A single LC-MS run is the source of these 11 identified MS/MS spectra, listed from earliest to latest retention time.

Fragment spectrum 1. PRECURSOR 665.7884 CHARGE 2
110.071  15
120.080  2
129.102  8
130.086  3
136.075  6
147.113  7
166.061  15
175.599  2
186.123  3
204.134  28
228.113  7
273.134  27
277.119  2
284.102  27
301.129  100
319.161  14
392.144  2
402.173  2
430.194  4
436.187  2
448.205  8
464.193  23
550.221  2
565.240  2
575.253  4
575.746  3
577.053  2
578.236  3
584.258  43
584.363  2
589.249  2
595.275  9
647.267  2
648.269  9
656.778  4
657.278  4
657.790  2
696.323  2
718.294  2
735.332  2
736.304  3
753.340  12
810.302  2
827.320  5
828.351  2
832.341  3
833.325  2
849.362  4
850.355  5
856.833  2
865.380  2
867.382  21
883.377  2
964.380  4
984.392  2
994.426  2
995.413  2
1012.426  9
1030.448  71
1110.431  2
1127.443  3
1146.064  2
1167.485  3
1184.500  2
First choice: YHYNGTFEDGK
Reliability: 99%
Chemical formula: C60H79N15O20 | Monoisotopic mass: 1329.5626 Da | Order taken from the database: none
Ion assignments:
- b2, 301.13
- y9, 1030.45
- y10^2+, 584.26
- y2, 204.13
- a2, 273.13
- b3, 464.19
- y8, 867.38
- H immonium, 110.07
- y3, 319.16
- y7, 753.34
- y5, 595.28
- b8, 1012.43
- y1-H2O, 129.10
- y4, 448.21
- y1, 147.11
- Y immonium, 136.08
- y8-NH3, 850.36
- y10-H2O^2+, 575.25
- y4-H2O, 430.19
- prec-NH3^2+, 657.28
- prec-H2O^2+, 656.78
- y2-H2O, 186.12
- b9, 1127.44
- b6, 736.30
- y1-NH3, 130.09
- y10-NH3^2+, 575.75
- b4, 578.24
- b6-H2O, 718.29
- y6, 696.32
- F immonium, 120.08
- b7, 883.38
- y7-H2O, 735.33
- int. FE, 277.12
- int. FED, 392.14

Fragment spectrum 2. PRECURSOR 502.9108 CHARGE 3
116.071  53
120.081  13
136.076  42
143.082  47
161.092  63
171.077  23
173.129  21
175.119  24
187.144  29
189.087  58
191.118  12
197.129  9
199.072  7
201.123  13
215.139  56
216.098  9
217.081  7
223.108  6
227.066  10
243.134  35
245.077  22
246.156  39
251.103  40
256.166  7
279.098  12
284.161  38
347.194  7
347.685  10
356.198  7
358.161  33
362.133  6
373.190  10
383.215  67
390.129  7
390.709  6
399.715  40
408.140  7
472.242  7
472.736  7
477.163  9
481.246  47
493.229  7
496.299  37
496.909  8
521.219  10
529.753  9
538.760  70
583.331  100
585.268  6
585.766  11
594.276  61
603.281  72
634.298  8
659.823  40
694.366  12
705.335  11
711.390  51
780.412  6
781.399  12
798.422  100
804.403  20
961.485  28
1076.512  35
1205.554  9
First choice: STLEDYSQSLHAR
Reliability: 99%
Chemical formula: C63H99N19O24 | Monoisotopic mass: 1505.7110 Da | Order taken from the database: S1-T2
Ion assignments:
- y5, 583.33
- y7, 798.42
- y10^2+, 603.28
- y9^2+, 538.76
- y3, 383.22
- a2, 161.09
- y10-H2O^2+, 594.28
- b2, 189.09
- int. TL, 215.14
- y6, 711.39
- y8^2+, 481.25
- Y immonium, 136.08
- y11^2+, 659.82
- int. YS, 251.10
- y7^2+, 399.72
- y2, 246.16
- b3-H2O, 284.16
- y4, 496.30
- y9, 1076.51
- int. LE, 243.13
- int. LED, 358.16
- int. TL-CO, 187.14
- y8, 961.49
- y1, 175.12
- b2-H2O, 171.08
- int. ED, 245.08
- int. SL-CO, 173.13
- int. SL, 201.12
- y6-NH3, 694.37
- int. DY, 279.10
- y7-NH3, 781.40
- int. ED-H2O, 227.07
- y6-NH3^2+, 347.69
- int. TL-H2O, 197.13
- y9-H2O^2+, 529.75
- int. SQ, 216.10
- y10, 1205.55
- prec-H2O^3+, 496.91
- int. ED-CO, 217.08
- int. EDY, 408.14
- y8-NH3^2+, 472.74
- int. EDY-H2O, 390.13
- y8-H2O^2+, 472.24
- y6-H2O^2+, 347.19
- y6^2+, 356.20
- y7-H2O, 780.41
- int. YS-CO, 223.11
- y7-H2O^2+, 390.71

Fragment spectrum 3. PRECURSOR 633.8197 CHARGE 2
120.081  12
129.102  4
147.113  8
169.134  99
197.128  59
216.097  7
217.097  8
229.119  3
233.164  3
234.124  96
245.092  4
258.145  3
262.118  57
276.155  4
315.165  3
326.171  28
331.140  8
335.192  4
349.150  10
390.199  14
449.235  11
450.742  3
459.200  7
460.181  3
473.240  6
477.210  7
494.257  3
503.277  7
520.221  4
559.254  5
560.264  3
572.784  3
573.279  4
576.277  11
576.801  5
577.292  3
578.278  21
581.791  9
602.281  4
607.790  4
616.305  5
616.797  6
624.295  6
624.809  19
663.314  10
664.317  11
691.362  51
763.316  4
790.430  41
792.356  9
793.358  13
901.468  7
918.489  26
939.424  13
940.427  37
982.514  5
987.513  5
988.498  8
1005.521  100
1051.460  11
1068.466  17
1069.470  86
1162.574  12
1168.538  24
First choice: NFSQVLENTSK
Reliability: 99%
Chemical formula: C54H87N15O20 | Monoisotopic mass: 1265.6252 Da | Order taken from the database: T9-S10
Ion assignments:
- y9, 1005.52
- a2, 234.12
- b2, 262.12
- y6, 691.36
- y7, 790.43
- y8, 918.49
- y5, 578.28
- prec-H2O^2+, 624.81
- F immonium, 120.08
- b5, 576.28
- y4, 449.24
- b3, 349.15
- b3-H2O, 331.14
- y1, 147.11
- y9-NH3, 988.50
- b4-H2O, 459.20
- y8-NH3, 901.47
- int. SQ, 216.10
- b4, 477.21
- y9-H2O, 987.51
- b5-NH3, 559.25
- y10^2+, 576.80
- y1-H2O, 129.10
- b2-NH3, 245.09
- y3, 335.19
- y5-H2O, 560.26
- int. SQV, 315.17
- y8-H2O^2+, 450.74
- y9-H2O^2+, 494.26
- b4-NH3, 460.18

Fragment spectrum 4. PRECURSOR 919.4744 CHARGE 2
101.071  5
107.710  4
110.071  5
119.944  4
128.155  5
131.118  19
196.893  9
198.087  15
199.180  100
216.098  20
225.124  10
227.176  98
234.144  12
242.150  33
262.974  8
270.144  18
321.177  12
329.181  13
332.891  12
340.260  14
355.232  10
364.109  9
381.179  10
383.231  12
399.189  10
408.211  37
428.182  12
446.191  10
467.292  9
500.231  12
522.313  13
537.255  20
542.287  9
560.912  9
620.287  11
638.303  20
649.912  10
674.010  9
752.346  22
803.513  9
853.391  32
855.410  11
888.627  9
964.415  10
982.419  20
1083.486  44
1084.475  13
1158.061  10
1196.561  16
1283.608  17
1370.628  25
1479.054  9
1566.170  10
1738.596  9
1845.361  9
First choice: LLLQSSLTETNTESSSK
Reliability: 99%
Chemical formula: C76H132N20O32 | Monoisotopic mass: 1836.9317 Da | Order taken from the database: S16-K17
Ion assignments:
- a2, 199.18
- b2, 227.18
- y10, 1083.49
- y4, 408.21
- int. LQ, 242.15
- y8, 853.39
- y13, 1370.63
- y7, 752.35
- y6, 638.30
- y5, 537.26
- y9, 982.42
- int. QS, 216.10
- y12, 1283.61
- y11, 1196.56
- int. QS-H2O, 198.09
- b3, 340.26
- int. LQS, 329.18
- y2, 234.14
- y3, 321.18
- y6-H2O, 620.29
- y9-H2O, 964.42
- int. LLQ, 355.23
- int. TETN, 446.19
- Q immonium, 101.07

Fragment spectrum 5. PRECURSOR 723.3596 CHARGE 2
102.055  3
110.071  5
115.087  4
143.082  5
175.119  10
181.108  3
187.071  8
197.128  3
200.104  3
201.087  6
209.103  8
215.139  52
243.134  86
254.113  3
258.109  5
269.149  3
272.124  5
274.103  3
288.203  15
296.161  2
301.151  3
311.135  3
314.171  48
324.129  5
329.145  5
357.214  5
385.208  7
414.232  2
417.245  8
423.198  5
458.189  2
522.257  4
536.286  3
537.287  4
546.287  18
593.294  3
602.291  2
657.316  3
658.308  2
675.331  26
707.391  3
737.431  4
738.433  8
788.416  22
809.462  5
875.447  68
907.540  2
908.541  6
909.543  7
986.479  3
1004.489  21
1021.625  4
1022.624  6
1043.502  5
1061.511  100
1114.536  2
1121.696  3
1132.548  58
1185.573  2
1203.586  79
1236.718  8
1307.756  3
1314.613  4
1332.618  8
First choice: LEAAGESLEEEIR
Reliability: 99%
Chemical formula: C60H100N16O25 | Monoisotopic mass: 1444.7046 Da | Order taken from the database: none
Ion assignments:
- y9, 1061.51
- b2, 243.13
- y11, 1203.59
- y7, 875.45
- y10, 1132.55
- a2, 215.14
- b3, 314.17
- y5, 675.33
- y6, 788.42
- y8, 1004.49
- y4, 546.29
- y2, 288.20
- y1, 175.12
- y3, 417.25
- y12, 1332.62
- int. GE, 187.07
- b4, 385.21
- int. EA, 201.09
- int. EAAG, 329.15
- y9-H2O, 1043.50
- int. EAA, 272.12
- int. AGE, 258.11
- int. AA, 143.08
- a4, 357.21
- int. AA-CO, 115.09
- y12-H2O, 1314.61
- y9-H2O^2+, 522.26
- int. AAG, 200.10
- y5-H2O, 657.32
- E immonium, 102.06
- y11-H2O^2+, 593.29
- int. GES, 274.10
- int. EAA-H2O, 254.11
- y8-H2O, 986.48
- y11-H2O, 1185.57
- b7, 658.31
- b3-H2O, 296.16
- y10-H2O, 1114.54
- y11^2+, 602.29

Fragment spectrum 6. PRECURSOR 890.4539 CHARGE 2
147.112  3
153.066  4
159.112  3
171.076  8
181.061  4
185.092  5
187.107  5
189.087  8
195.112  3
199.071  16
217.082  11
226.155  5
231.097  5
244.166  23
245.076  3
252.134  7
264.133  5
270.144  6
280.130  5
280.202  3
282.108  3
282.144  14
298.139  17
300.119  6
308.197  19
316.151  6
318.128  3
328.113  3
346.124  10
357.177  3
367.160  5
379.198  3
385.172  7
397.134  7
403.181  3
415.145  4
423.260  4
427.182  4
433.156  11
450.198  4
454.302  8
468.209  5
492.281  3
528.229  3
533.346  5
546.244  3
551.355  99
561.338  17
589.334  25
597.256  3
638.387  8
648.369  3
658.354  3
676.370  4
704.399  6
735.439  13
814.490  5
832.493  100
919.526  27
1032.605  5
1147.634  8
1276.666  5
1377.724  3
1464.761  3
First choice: ESVSTEDLSPPSPPLPK
Reliability: 99%
Chemical formula: C78H126N18O29 | Monoisotopic mass: 1778.8938 Da | Order taken from the database: E1-S2, P14-L15
Ion assignments:
- y8, 832.49
- y5, 551.36
- y9, 919.53
- int. PPSPPL, 589.33
- y2, 244.17
- int. PPL, 308.20
- b3-H2O, 298.14
- b2-H2O, 199.07
- int. SPP, 282.14
- y7, 735.44
- int. STED, 433.16
- b2, 217.08
- int. TED, 346.12
- a2, 189.09
- y6, 638.39
- y11, 1147.63
- y4, 454.30
- b4-H2O, 385.17
- int. STE-H2O, 300.12
- b3, 316.15
- int. SPP-H2O, 264.13
- y10, 1032.61
- int. SV, 187.11
- int. SP, 185.09
- int. TE, 231.10
- y2-H2O, 226.16
- y12, 1276.67
- y1, 147.11
- int. SV-CO, 159.11
- int. TED-H2O, 328.11
- int. PP, 195.11
- y14, 1464.76
- int. PPSP, 379.20
- y13, 1377.72
- int. PSPPL, 492.28
- int. STE, 318.13
- b4, 403.18
- int. ED, 245.08

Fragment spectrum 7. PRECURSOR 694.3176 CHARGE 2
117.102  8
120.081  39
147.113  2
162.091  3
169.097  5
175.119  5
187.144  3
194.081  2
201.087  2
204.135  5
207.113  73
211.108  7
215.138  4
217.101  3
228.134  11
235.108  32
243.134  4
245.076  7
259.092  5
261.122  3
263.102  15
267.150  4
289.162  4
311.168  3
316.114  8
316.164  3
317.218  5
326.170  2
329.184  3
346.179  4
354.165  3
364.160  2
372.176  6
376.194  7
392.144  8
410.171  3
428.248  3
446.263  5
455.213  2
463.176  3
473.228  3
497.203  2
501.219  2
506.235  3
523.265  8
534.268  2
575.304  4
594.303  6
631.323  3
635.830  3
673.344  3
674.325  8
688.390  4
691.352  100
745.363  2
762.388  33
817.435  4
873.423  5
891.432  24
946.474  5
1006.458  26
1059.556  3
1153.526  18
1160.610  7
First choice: SFFDEAPAFSGGR
Reliability: 99%
Chemical formula: C63H86N16O20 | Monoisotopic mass: 1386.6204 Da | Order taken from the database: S1-F2
Ion assignments:
- y7, 691.35
- a2, 207.11
- F immonium, 120.08
- y8, 762.39
- b2, 235.11
- y10, 1006.46
- y9, 891.43
- y11, 1153.53
- int. FD, 263.10
- int. FDE, 392.14
- y5, 523.27
- int. DEA, 316.11
- y7-NH3, 674.33
- y4, 376.19
- int. DE, 245.08
- y6, 594.30
- int. AP, 169.10
- y9-H2O, 873.42
- y1, 175.12
- y7^2+, 346.18
- y3, 289.16
- int. PAF, 316.16
- int. FFD, 410.17
- y5-NH3, 506.24
- y7-H2O, 673.34
- int. EA, 201.09
- y8-NH3, 745.36
- b4, 497.20
Likely also present: VQTLEELEELGK [z=2] - y1 147.11, y2 204.14, b2 228.13, y3 317.22, b3 329.18, y4 446.26, y5 575.30, y6 688.39, y7 817.44, y8 946.47, y9 1059.56, y10 1160.61

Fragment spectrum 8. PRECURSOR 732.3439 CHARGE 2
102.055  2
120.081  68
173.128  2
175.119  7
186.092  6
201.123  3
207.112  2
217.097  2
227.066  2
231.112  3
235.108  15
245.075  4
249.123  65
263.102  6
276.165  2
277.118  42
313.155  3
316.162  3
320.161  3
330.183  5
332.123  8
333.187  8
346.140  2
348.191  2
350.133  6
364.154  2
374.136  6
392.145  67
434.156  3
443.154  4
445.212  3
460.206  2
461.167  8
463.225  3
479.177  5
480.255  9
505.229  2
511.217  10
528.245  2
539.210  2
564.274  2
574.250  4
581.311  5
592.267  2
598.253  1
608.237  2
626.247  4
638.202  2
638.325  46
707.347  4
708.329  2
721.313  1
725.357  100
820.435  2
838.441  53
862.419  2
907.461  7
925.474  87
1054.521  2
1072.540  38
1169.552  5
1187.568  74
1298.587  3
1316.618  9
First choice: FEDFSLSGTFGTR
Reliability: 99%
Chemical formula: C66H94N16O22 | Monoisotopic mass: 1462.6729 Da | Order taken from the database: G8-T9
Ion assignments:
- y7, 725.36
- y9, 925.47
- y11, 1187.57
- F immonium, 120.08
- b3, 392.15
- a2, 249.12
- y8, 838.44
- y6, 638.33
- b2, 277.12
- y10, 1072.54
- int. FS, 235.11
- a4, 511.22
- y12, 1316.62
- y4, 480.26
- y3, 333.19
- int. DFS-H2O, 332.12
- y9-H2O, 907.46
- y1, 175.12
- int. DF, 263.10
- int. DFS, 350.13
- b3-H2O, 374.14
- int. EDFS, 479.18
- int. FSL-H2O, 330.18
- y11-H2O, 1169.55
- int. ED, 245.08
- b5, 626.25
- y7-H2O, 707.35
- y4-NH3, 463.23
- int. SL, 201.12
- y3-NH3, 316.16
- y8-H2O, 820.44
- int. FS-H2O, 217.10
- y7-NH3, 708.33
- E immonium, 102.06
- b4, 539.21
- int. SL-CO, 173.13
- b5-H2O, 608.24
- int. FS-CO, 207.11
- y5-NH3, 564.27
- int. ED-H2O, 227.07
- a3, 364.15
- y2, 276.17
- int. FSL, 348.19
- a5, 598.25
- b6-H2O, 721.31

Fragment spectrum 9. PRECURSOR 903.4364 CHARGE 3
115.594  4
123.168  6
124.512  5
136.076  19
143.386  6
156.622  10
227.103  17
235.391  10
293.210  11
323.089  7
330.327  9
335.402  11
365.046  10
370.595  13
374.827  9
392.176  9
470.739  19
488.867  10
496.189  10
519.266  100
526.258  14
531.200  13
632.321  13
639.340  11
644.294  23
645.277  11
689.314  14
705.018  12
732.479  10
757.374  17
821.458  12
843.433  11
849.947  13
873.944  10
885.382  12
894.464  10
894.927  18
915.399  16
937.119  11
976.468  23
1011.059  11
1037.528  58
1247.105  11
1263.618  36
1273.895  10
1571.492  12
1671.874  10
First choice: NDATEIIPELGEYPEPPPELENNK
Reliability: 90%
Chemical formula: C119H182N28O44 | Monoisotopic mass: 2707.2865 Da | Order taken from the database: N1-E5, P8-Y13, P14-E15, P18-K24
Ion assignments:
- y9^2+, 519.27
- y9, 1037.53
- y11, 1263.62
- b6, 644.29
- y17^2+, 976.47
- y8^2+, 470.74
- Y immonium, 136.08
- b7, 757.37
- int. PE, 227.10
- int. PELGEY, 689.31
- y11^2+, 632.32
- b5, 531.20
- y7, 843.43

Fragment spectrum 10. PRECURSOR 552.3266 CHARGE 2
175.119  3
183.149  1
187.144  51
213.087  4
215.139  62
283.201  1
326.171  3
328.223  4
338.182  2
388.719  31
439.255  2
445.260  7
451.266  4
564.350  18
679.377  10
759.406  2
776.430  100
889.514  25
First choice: TLLPDILYR
Reliability: 99%
Chemical formula: C52H86N12O14 | Monoisotopic mass: 1102.6386 Da | Order taken from the database: T1-L2
Ion assignments:
- y6, 776.43
- b2, 215.14
- a2, 187.14
- y6^2+, 388.72
- y7, 889.51
- y4, 564.35
- y5, 679.38
- y7^2+, 445.26
- b3, 328.22
- y3, 451.27
- int. PD, 213.09
- y1, 175.12
- int. LPD, 326.17
- y2, 338.18
- int. LLPD, 439.26
- y6-NH3, 759.41

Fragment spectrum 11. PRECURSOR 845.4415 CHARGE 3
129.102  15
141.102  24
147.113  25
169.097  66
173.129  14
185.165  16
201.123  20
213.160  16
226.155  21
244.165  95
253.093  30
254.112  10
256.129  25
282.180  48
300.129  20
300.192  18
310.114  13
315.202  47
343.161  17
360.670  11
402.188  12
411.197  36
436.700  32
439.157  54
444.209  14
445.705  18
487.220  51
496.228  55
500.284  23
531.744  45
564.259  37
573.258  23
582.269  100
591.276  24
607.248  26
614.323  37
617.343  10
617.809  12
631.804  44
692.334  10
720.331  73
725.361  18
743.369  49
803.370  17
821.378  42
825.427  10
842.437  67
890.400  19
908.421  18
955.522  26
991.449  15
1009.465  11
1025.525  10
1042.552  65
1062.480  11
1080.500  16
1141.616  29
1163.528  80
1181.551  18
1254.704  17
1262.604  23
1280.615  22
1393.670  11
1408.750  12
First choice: DHGEPALTSTATVLVSLVENGQAPK
Reliability: 99%
Chemical formula: C109H180N30O39 | Monoisotopic mass: 2533.3024 Da | Order taken from the database: D1-H2, P5-A6, S9-T10, G21-Q22
Ion assignments:
- b12-H2O^2+, 582.27
- y2, 244.17
- b12-H2O, 1163.53
- b7, 720.33
- y8, 842.44
- int. PA, 169.10
- y10, 1042.55
- b10-H2O^2+, 496.23
- b4, 439.16
- y7, 743.37
- int. PAL, 282.18
- y3, 315.20
- b11-H2O^2+, 531.74
- b13-H2O^2+, 631.80
- b8, 821.38
- y6, 614.32
- b8^2+, 411.20
- b2, 253.09
- y11, 1141.62
- y9, 955.52
- b6, 607.25
- y1, 147.11
- b12^2+, 591.28
- int. PA-CO, 141.10
- b13-H2O, 1262.60
- y5, 500.28
- b13, 1280.62
- y2-H2O, 226.16
- int. TV, 201.12
- int. NGQ, 300.13
- b9-H2O, 890.40
- b9-H2O^2+, 445.71
- y7-H2O, 725.36
- b12, 1181.55
- int. LVS, 300.19
- int. VEN, 343.16
- y12, 1254.70
- b8-H2O, 803.37
- int. VL-CO, 185.17
- int. VL, 213.16
- b11, 1080.50
- b10-H2O, 991.45
- y1-H2O, 129.10
- int. TV-CO, 173.13
- b3, 310.11
- b8-H2O^2+, 402.19
- b10, 1009.47
- b7^2+, 360.67
- b11-H2O, 1062.48
- a7, 692.33
- y10-NH3, 1025.53

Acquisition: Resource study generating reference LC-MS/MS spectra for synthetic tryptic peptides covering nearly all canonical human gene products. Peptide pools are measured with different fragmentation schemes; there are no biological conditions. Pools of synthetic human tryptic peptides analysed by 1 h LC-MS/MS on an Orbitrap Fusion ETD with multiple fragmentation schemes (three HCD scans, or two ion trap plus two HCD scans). Sample details: run type: standard. Fragmentation method: HCD. Origin: chemical peptide synthesis.